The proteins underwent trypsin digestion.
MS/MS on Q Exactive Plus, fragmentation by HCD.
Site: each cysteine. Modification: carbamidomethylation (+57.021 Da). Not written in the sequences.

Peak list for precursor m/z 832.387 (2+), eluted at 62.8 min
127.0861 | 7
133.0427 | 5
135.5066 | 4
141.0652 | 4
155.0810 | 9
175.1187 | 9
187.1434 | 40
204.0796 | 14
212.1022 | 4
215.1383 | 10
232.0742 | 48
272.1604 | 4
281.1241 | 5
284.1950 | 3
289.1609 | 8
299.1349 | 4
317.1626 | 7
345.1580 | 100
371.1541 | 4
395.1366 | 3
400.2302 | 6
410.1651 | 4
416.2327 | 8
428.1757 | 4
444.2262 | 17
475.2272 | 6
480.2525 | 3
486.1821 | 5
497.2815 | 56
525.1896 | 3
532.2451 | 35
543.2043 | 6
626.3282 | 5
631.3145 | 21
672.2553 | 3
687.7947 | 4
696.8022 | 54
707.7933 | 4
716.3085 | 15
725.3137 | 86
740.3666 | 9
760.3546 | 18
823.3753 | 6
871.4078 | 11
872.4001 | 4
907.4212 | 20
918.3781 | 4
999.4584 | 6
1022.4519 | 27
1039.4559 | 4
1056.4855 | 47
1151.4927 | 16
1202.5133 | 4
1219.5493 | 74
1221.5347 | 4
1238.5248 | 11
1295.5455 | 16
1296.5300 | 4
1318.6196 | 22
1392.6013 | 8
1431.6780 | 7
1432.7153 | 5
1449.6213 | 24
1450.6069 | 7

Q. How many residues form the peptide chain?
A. 16 residues.

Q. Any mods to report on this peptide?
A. No modification to report.

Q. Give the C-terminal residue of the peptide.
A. Arginine, written R.

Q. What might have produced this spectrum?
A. TIGPGSEDFEVGGENR - very likely, 90%

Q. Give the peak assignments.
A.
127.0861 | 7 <internal-GP-CO>
133.0427 | 5 <unknown>
135.5066 | 4 <unknown>
141.0652 | 4 <unknown>
155.0810 | 9 <internal-GP>
175.1187 | 9 <y1>
187.1434 | 40 <a2>
204.0796 | 14 <unknown>
212.1022 | 4 <internal-GPG>
215.1383 | 10 <b2>
232.0742 | 48 <unknown>
272.1604 | 4 <b3>
281.1241 | 5 <unknown>
284.1950 | 3 <unknown>
289.1609 | 8 <y2>
299.1349 | 4 <internal-GPGS>
317.1626 | 7 <unknown>
345.1580 | 100 <unknown>
371.1541 | 4 <internal-PGSE>
395.1366 | 3 <unknown>
400.2302 | 6 <unknown>
410.1651 | 4 <unknown>
416.2327 | 8 <unknown>
428.1757 | 4 <unknown>
444.2262 | 17 <unknown>
475.2272 | 6 <y4>
480.2525 | 3 <unknown>
486.1821 | 5 <internal-PGSED>
497.2815 | 56 <unknown>
525.1896 | 3 <unknown>
532.2451 | 35 <y5>
543.2043 | 6 <unknown>
626.3282 | 5 <unknown>
631.3145 | 21 <y6>
672.2553 | 3 <unknown>
687.7947 | 4 <y13-H2O++>
696.8022 | 54 <y13++>
707.7933 | 4 <unknown>
716.3085 | 15 <y14-H2O++>
725.3137 | 86 <y14++>
740.3666 | 9 <unknown>
760.3546 | 18 <y7>
823.3753 | 6 <precursor-H2O++>
871.4078 | 11 <unknown>
872.4001 | 4 <unknown>
907.4212 | 20 <y8>
918.3781 | 4 <unknown>
999.4584 | 6 <unknown>
1022.4519 | 27 <y9>
1039.4559 | 4 <unknown>
1056.4855 | 47 <unknown>
1151.4927 | 16 <y10>
1202.5133 | 4 <unknown>
1219.5493 | 74 <unknown>
1221.5347 | 4 <unknown>
1238.5248 | 11 <y11>
1295.5455 | 16 <y12>
1296.5300 | 4 <unknown>
1318.6196 | 22 <unknown>
1392.6013 | 8 <y13>
1431.6780 | 7 <unknown>
1432.7153 | 5 <unknown>
1449.6213 | 24 <y14>
1450.6069 | 7 <unknown>

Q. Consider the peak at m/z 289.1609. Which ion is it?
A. For m/z 289.1609, the assignment is y2: the last 2 residues (NR), charge 1+.

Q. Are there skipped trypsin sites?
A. No site was missed.

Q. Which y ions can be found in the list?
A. y1, y2, y4, y5, y6, y7, y8, y9, y10, y11, y12, y13 and y14.